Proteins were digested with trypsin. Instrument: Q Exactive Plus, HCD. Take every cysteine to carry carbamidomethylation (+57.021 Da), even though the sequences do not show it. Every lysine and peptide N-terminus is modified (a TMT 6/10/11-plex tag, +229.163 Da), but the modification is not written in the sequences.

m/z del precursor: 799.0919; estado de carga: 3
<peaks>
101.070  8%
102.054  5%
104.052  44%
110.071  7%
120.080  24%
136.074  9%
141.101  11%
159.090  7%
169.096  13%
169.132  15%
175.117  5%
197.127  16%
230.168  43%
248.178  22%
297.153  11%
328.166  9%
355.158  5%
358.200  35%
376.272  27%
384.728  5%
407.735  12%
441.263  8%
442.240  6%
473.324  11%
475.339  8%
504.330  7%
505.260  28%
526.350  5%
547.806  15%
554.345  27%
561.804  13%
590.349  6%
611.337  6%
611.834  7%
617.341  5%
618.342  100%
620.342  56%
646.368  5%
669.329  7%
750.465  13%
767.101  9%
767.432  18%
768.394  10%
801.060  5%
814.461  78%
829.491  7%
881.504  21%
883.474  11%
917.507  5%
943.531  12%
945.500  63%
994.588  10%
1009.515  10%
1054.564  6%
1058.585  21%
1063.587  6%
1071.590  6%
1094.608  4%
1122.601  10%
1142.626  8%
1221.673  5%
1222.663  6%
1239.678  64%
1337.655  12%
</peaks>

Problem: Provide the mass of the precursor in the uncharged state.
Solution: Computed: 2394.254 Da. Method: (m/z − 1.00728) × 3.

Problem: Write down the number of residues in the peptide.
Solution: It contains 18 residues.

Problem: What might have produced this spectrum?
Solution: M[Oxidation]GAIPVMIPAQNKDGS[Phospho]IV
Confidence: 0.99

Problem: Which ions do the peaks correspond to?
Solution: {"y10": 1337.655, "y10^2": 669.329, "b3": 505.260, "b4": 618.342, "b6": 814.461, "b7": 945.500, "b8": 1058.585, "y6-98": 829.491, "y7-98": 943.531, "y8-98": 1071.590, "y9-98": 1142.626, "y10-98": 1239.678, "y10-98^2": 620.342, "b3-64": 441.263, "b4-64": 554.345, "b6-64": 750.465, "b7-64": 881.504, "b8-64": 994.588, "a4": 590.349, "a7": 917.507, "internal PA-28": 141.101, "internal PA": 169.096, "internal PV-28": 169.132, "internal PV": 197.127, "internal PAQ": 297.153, "internal PVM": 328.166, "internal PAQNKD": 883.474, "immonium Q": 101.070, "immonium M": 104.052, "tag ion": 230.168}

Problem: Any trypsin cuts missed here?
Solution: Uncut after K13; total 1.

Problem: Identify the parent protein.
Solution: Coxsackievirus and adenovirus receptor homolog (cxadr, Q90Y50), residues 355 to 372.

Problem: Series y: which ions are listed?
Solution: y10.